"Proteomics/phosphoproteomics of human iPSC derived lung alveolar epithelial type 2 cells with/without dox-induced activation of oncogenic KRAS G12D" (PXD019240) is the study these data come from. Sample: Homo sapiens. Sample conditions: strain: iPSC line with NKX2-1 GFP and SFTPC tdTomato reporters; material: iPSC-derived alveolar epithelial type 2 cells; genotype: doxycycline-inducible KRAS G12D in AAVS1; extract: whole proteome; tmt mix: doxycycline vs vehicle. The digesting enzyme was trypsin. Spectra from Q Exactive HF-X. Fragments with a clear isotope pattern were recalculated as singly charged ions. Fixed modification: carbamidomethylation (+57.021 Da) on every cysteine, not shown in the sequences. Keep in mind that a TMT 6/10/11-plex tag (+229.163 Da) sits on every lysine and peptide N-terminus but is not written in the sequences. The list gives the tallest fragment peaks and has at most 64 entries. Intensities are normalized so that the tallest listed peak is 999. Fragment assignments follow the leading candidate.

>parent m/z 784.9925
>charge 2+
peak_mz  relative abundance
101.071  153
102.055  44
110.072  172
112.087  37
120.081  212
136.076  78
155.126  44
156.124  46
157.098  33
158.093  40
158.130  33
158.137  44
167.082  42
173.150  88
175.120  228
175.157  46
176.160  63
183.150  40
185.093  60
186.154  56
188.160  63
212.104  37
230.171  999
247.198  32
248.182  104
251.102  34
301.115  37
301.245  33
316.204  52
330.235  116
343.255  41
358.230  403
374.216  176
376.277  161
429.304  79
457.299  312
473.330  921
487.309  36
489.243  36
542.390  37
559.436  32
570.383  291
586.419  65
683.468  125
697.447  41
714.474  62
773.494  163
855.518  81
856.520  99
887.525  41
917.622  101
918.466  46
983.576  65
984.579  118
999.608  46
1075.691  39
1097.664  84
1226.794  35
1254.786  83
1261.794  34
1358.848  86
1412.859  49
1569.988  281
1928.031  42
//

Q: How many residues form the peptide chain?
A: 10 residues in total.

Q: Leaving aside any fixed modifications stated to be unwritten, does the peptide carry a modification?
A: No, there is none to report.

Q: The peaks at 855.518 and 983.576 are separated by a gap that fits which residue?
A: gap=128.058; residue=glutamine (Q); residue mass=128.059

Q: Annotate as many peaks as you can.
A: {"376.277": "y1", "473.330": "y2", "586.419": "y3", "714.474": "y4", "999.608": "y7", "358.230": "b1", "457.299": "b2", "570.383": "b3", "683.468": "b4", "855.518": "b6", "983.576": "b7", "697.447": "y4-NH3", "330.235": "a1", "429.304": "a2", "542.390": "a3", "301.115": "int. GDQ", "101.071": "imm Q", "230.171": "intact tag"}

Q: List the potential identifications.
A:
* QVLLGDQIPK 0.99

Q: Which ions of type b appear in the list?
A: b1, b2, b3, b4, b6 and b7.